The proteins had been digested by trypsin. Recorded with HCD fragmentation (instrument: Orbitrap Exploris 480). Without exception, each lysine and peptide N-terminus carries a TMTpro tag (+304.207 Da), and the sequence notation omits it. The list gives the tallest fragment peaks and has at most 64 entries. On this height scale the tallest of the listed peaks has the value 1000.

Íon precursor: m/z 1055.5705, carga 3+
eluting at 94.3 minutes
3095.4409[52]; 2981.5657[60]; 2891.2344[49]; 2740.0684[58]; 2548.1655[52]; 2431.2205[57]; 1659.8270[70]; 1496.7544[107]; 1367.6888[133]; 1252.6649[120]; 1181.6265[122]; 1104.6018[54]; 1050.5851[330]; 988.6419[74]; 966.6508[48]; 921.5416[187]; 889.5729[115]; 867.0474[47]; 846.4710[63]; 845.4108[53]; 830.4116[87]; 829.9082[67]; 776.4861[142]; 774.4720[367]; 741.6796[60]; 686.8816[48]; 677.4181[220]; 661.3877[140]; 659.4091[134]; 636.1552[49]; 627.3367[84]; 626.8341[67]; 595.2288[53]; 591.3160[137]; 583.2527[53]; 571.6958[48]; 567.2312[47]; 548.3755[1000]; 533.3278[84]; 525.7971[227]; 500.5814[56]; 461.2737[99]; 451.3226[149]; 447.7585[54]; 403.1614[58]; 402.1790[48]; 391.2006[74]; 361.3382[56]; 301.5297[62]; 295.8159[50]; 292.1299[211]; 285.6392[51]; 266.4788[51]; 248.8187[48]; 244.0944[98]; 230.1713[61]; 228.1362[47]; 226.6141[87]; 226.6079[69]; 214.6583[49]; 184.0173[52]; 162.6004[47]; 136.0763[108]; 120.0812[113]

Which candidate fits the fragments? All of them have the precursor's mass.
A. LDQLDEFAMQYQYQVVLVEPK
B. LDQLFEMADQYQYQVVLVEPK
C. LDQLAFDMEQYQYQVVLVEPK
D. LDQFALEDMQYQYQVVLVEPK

B, peptide LDQLFEMADQYQYQVVLVEPK. For the b and y ions, the match counts are 11 for A, 14 for B, 11 for C and 10 for D.

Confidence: 0.99
Interpreted peaks:
- y2, 548.3755
- b4, 774.4720
- b6, 1050.5851
- y3, 677.4181
- int QY, 292.1299
- b5, 921.5416
- y1, 451.3226
- y4, 776.4861
- b3, 661.3877
- y3-H2O, 659.4091
- b9, 1367.6888
- b7, 1181.6265
- b8, 1252.6649
- y5, 889.5729
- imm(F), 120.0812
- imm(Y), 136.0763
- int DQ, 244.0944
- b2, 533.3278
- int YQV, 391.2006
- y6, 988.6419
- int QYQY, 583.2527
- int QV, 228.1362